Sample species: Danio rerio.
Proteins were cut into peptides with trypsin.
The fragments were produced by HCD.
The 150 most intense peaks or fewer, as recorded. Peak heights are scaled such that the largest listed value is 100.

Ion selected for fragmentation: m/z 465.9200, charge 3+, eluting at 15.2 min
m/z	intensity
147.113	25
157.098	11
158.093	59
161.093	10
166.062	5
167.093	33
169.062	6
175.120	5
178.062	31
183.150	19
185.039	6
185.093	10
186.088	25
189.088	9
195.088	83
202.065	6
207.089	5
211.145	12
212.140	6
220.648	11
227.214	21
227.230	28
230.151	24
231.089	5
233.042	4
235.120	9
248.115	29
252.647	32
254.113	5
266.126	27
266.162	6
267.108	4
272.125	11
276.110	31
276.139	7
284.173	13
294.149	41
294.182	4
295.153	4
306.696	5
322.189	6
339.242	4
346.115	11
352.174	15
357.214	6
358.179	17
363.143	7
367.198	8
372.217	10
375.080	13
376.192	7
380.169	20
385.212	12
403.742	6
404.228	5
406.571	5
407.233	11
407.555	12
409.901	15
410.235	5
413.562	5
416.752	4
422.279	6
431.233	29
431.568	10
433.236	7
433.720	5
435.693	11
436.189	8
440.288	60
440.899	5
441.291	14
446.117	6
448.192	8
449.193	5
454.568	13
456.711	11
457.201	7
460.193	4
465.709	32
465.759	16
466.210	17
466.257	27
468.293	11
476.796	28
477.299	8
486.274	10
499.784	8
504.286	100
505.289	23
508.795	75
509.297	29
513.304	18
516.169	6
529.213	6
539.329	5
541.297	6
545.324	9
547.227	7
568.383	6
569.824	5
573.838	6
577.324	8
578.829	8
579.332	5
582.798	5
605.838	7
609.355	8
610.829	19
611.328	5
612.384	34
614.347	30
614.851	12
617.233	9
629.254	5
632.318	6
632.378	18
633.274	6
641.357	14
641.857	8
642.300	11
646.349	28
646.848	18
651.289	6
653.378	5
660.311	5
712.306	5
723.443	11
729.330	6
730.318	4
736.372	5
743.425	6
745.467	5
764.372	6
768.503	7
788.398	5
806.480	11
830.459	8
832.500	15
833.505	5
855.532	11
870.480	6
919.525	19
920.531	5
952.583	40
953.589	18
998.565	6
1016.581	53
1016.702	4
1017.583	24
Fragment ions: [(147.113, "y1"), (294.149, "y2"), (407.233, "y3"), (504.286, "y4"), (252.647, "y4++"), (632.378, "y5"), (745.467, "y6"), (832.500, "y7"), (416.752, "y7++"), (919.525, "y8"), (1016.581, "y9"), (508.795, "y9++"), (577.324, "y10++"), (605.838, "y11++"), (404.228, "y11+++"), (641.357, "y12++"), (186.088, "b2"), (380.169, "b4"), (651.289, "b7"), (764.372, "b8"), (230.151, "y2-CH4SO"), (276.139, "y2-H2O"), (440.288, "y4-CH4SO"), (486.274, "y4-H2O"), (220.648, "y4-CH4SO++"), (568.383, "y5-CH4SO"), (768.503, "y7-CH4SO"), (855.532, "y8-CH4SO"), (952.583, "y9-CH4SO"), (998.565, "y9-H2O"), (476.796, "y9-CH4SO++"), (499.784, "y9-H2O++"), (545.324, "y10-CH4SO++"), (573.838, "y11-CH4SO++"), (609.355, "y12-CH4SO++"), (169.062, "b2-NH3"), (363.143, "b4-NH3"), (460.193, "b5-NH3"), (547.227, "b6-NH3"), (633.274, "b7-H2O"), (158.093, "a2"), (352.174, "a4"), (736.372, "a8"), (254.113, "int PSS-H2O"), (266.126, "int AGH"), (272.125, "int PSS"), (339.242, "int LKP"), (358.179, "int PIM[Oxidation]"), (385.212, "int PSSL"), (513.304, "int PSSLK"), (295.153, "y2 iso1"), (441.291, "y4-CH4SO iso1"), (477.299, "y9-CH4SO++ iso1"), (505.289, "y4 iso1"), (509.297, "y9++ iso1"), (641.857, "y12++ iso1"), (833.505, "y7 iso1"), (920.531, "y8 iso1"), (953.589, "y9-CH4SO iso1"), (1017.583, "y9 iso1")]
Sequences that fit:
1) NAGHPSSLKPIM[Oxidation]K - 99%
Chemical formula: C60H102N18O18S
Calculated mass: 1394.7340 Da
Explained intensity: 51%
Measured neutral mass: 1394.738 Da
Peptide ends: one end was not made by the enzyme
Order not shown by the fragments: none